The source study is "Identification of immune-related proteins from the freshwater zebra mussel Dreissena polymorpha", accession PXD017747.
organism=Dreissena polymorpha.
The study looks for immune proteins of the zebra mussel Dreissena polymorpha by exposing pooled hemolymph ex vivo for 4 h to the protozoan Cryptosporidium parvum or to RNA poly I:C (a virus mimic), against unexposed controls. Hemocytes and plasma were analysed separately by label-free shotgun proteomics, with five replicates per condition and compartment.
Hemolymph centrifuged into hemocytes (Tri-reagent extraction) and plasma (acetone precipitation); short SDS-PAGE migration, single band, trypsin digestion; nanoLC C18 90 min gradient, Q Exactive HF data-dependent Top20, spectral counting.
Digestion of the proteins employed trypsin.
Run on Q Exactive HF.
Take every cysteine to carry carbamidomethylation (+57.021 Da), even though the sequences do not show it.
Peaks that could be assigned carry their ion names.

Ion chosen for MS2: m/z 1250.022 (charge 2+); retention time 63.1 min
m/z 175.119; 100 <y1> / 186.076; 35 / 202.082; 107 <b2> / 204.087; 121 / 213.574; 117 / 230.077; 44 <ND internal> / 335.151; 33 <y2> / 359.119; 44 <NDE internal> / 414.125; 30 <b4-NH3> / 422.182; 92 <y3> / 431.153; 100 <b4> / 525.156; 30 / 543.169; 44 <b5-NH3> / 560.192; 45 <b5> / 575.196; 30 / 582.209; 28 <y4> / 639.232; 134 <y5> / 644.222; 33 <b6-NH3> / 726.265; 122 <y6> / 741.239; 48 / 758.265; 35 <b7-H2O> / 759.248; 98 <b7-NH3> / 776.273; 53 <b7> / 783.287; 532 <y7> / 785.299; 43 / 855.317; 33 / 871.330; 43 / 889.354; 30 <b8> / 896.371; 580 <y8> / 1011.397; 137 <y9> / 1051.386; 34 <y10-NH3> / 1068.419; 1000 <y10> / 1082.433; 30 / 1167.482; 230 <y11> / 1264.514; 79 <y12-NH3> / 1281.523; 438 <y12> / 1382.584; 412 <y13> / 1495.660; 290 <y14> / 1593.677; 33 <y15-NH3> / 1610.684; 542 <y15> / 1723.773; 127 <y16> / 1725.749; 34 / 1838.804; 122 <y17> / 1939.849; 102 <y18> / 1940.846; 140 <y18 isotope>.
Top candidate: SNNDETDIDLTNVGDIGSGCSCR 0.99
PTMs: only the fixed ones
Calculated monoisotopic mass: 2498.0286 Da
Bond coverage: 20 of 22
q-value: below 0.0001
Source protein: DUF4773 domain-containing protein (DPMN_181113, A0A9D4DBQ6)
Residues: 80-102
Measured neutral mass: 2498.029 Da